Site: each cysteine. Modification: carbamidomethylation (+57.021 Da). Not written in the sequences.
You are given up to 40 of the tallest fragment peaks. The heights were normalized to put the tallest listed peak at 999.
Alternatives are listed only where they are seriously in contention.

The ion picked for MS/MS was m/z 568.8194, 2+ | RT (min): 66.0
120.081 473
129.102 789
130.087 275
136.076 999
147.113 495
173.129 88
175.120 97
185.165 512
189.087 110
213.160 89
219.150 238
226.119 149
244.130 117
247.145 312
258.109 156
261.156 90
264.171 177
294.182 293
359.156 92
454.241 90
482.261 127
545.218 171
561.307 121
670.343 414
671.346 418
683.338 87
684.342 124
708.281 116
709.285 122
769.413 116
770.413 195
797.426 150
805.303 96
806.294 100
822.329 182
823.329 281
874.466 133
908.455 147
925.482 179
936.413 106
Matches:
* VIQINSFSTK	highly likely
Mods: none; Molecular formula: C51H85N13O16; Theoretical neutral mass: 1135.6237 Da; Precursor error: +0.5 ppm; Intensity explained: 32%; Neutral mass: 1135.624 Da; Order not fixed by the main ion series: V1-I2, Q3-I4, N5-S6, F7-T9
Peak assignments: y1 at 147.113 | y4 at 482.261 | y6 at 683.338 | b2 at 213.160 | y1-H2O at 129.102 | y1-NH3 at 130.087 | a2 at 185.165 | imm(F) at 120.081
Apparently also in the isolation window: KDGDEYNLVTSSTFK [z=3] - b2 at 244.130 | y2 at 294.182 | b5 at 545.218 | y6 at 670.343 | b6 at 708.281 | y7 at 769.413 | b7 at 822.329

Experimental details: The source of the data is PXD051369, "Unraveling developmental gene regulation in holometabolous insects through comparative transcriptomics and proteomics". Species sampled: Bombyx mori. Experimental condition: material: whole animal; time: pupa, day 3 post-pupation; stage: pupa. The proteins underwent trypsin digestion. Instrument and fragmentation method: Orbitrap Exploris 480, HCD.